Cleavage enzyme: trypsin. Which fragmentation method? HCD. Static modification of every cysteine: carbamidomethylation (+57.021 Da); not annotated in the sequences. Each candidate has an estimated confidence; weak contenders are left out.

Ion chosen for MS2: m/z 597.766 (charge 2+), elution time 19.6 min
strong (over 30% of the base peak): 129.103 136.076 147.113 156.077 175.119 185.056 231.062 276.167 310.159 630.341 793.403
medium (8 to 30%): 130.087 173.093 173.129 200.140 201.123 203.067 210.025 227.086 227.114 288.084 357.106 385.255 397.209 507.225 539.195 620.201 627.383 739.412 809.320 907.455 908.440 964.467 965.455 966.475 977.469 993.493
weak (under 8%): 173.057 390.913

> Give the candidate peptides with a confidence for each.
DDGNYK(+226.08)TR
ID confidence: good

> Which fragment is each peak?
- imm(Y), 136.076
- DG internal, 173.057
- y1, 175.119
- a2, 203.067
- b2, 231.062
- y2, 276.167
- b3, 288.084
- y4^2, 397.209
- y3, 630.341
- y4, 793.403
- y5, 907.455
- y6, 964.467

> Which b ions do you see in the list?
b2 and b3.

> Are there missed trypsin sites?
None were missed.

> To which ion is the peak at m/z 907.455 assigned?
The ion observed at m/z 907.455 is y5. It represents the last 5 residues (NYKTR), charge 1+.